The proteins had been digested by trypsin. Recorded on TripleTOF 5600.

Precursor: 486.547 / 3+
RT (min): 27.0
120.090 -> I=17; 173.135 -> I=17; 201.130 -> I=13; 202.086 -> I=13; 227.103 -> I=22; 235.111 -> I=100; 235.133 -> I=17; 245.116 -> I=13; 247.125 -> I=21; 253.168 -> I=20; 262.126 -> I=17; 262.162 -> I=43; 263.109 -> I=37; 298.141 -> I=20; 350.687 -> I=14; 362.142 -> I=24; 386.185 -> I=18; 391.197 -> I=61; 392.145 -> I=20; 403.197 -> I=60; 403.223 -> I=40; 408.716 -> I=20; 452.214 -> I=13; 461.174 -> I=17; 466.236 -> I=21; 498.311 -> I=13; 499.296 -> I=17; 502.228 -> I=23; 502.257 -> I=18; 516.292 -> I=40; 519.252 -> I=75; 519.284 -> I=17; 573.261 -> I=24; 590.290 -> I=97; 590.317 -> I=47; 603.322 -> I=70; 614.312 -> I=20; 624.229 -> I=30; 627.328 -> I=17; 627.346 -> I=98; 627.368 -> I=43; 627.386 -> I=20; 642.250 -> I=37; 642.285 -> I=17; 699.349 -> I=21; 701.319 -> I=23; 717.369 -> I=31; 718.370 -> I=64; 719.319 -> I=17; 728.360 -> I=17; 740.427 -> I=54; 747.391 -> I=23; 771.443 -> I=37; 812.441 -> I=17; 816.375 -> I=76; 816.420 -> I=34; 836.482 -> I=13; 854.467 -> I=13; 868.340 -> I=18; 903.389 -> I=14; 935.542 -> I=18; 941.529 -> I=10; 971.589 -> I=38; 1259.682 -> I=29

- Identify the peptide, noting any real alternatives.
  DFEYSPEAQESR
Confidence in the match: 99%

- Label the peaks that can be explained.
  235.111 a2; 245.116 y2-NH3; 263.109 b2; 298.141 internal-PEA; 391.197 y3; 392.145 b3; 452.214 y8²⁺; 502.228 y4-NH3; 519.252 y4; 573.261 y5-NH3; 590.290 y5; 624.229 b5-H2O; 642.250 b5; 701.319 y6-H2O; 719.319 y6; 816.375 y7; 868.340 b7; 903.389 y8

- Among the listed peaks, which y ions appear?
  y3, y4, y5, y6, y7 and y8.

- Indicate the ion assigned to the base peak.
  The annotation at m/z 235.111 is a2, which stands for the first 2 residues (DF), charge 1+, minus CO.

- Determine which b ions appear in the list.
  b2, b3, b5 and b7.